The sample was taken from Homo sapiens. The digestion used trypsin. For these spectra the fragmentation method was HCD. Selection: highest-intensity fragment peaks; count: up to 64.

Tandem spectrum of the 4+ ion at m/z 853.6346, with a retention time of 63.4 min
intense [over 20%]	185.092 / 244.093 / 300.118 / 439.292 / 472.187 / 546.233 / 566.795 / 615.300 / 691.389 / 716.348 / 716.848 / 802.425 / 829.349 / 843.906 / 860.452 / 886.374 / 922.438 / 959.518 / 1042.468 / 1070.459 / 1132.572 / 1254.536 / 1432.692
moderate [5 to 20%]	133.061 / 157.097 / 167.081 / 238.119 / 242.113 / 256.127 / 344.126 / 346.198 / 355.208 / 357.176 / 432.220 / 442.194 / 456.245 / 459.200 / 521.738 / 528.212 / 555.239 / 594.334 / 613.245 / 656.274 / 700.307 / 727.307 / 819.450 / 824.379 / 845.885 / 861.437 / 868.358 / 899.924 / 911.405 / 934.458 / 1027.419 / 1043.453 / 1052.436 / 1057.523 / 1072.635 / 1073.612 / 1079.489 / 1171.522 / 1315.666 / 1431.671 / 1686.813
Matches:
* (ac)-MERSPGEGPSPSPMDQPSAPSDPTDQPPAAHAK | fairly confident
Modifications: acetylation on the N-terminus | Protein match: Extended synaptotagmin-1 (ESYT1, Q9BSJ8) | Protein positions: 1-33
Labelled peaks:
157.097	internal SP-CO
167.081	internal SP-H2O
185.092	internal SP
238.119	internal PSA-H2O
242.113	internal SPG
244.093	internal DQ
256.127	internal PSA
300.118	internal PSD
344.126	internal PMD
346.198	y7++
355.208	y3
442.194	internal PTDQ
459.200	b3
472.187	internal PMDQ
528.212	internal PSPMD
546.233	b4
555.239	internal PSAPSD
566.795	y11++
594.334	y6
613.245	internal PSDPTD
615.300	y12-H2O++
656.274	internal PSPMDQ
691.389	y7
700.307	b6
716.348	y14++
716.848	y14++ isotope
802.425	y8-NH3
819.450	y8
829.349	b7
843.906	y17++
868.358	b8-H2O
886.374	b8
934.458	y9
1052.436	b10-H2O
1070.459	b10
1079.489	y21++
1132.572	y11
1171.522	y23++
1254.536	b12
1431.671	y14
1686.813	y17